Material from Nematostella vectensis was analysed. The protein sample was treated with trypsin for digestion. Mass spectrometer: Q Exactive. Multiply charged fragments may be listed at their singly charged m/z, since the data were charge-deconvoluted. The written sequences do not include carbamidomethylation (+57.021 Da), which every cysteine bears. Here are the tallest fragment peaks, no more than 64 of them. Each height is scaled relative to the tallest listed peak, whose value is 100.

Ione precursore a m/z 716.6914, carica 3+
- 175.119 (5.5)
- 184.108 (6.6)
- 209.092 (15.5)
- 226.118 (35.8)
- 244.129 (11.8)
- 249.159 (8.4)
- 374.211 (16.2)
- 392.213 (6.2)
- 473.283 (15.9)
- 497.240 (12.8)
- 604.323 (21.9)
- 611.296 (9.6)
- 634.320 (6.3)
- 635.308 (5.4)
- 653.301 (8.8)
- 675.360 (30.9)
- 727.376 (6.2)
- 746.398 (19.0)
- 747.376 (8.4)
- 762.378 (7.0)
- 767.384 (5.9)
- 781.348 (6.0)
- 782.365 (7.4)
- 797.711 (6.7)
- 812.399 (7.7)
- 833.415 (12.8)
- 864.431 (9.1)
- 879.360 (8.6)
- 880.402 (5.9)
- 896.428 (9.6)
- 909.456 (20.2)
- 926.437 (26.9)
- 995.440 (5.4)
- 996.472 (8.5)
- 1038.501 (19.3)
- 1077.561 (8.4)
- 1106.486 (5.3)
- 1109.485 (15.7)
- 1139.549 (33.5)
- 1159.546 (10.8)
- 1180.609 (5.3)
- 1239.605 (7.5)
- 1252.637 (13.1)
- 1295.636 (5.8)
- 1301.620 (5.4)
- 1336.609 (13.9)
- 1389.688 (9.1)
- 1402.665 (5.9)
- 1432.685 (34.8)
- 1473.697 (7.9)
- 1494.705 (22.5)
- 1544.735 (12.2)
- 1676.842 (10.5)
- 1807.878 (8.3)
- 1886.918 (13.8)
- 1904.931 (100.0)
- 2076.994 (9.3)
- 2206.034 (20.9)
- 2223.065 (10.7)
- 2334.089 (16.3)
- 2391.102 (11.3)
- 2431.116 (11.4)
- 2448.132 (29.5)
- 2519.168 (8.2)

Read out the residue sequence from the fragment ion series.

The precursor appears at m/z 716.6914 with charge 3+; its neutral mass is 2147.052 Da.

Start at 19.018 (water plus a proton) and follow the y series from the C-terminus:
y1 175.119: +156.101 = R
y 374.211: +199.092 = maybe A + Q; order not shown
y 473.283: +99.072 = V
y 604.323: +131.040 = M
y 675.360: +71.037 = A
y 746.398: +71.038 = A
y 909.456: +163.058 = Y
y 1038.501: +129.045 = E
y 1139.549: +101.048 = T
y 1252.637: +113.088 = L/I
y 1389.688: +137.051 = H
y 1676.842: +287.154 = maybe M + R; order not shown
y 1807.878: +131.036 = M
y 1904.931: +97.053 = P
Going from the last y ion to the whole peptide (MH+): 243.13 = maybe D + K, or R + S; order not shown

b series read N-terminus first; origin at a proton (1.007):
b2 244.129: +243.122 = maybe D + K, or R + S; order not shown
b 896.428: +652.299 = a gap of unknown composition
b 1239.605: +343.177 = a gap of unknown composition
b 1402.665: +163.060 = Y
b 1473.697: +71.032 = A
b 1544.735: +71.038 = A

From these steps alone: {243.122}PM{287.154}HLTEYAAMV{199.092}R. Each L may be isoleucine.

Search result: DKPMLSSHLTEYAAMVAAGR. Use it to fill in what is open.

The gap of 243.122 is DK, calculated 243.122.
The gap of 287.154 is LSS, calculated 287.148.
The gap of 199.092 is AAG, calculated 199.096.
Its calculated mass is 2147.050 Da, and the precursor gives 2147.052.

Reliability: 99%
Assignments: y1+ +R at 175.119; y4+ +AAG at 374.211; y5+ +V at 473.283; y6+ +M at 604.323; y7+ +A at 675.360; y8+ +A at 746.398; y9+ +Y at 909.456; y10+ +E at 1038.501; y11+ +T at 1139.549; y12+ +L at 1252.637; y13+ +H at 1389.688; y16+ +LSS at 1676.842; y17+ +M at 1807.878; y18+ +P at 1904.931; b2+ +DK at 244.129; b8+ at 896.428; b11+ +LTE at 1239.605; b12+ +Y at 1402.665; b13+ +A at 1473.697; b14+ +A at 1544.735; y18-H2O+ at 1886.918; b2-H2O+ at 226.118; b11-H2O++ at 611.296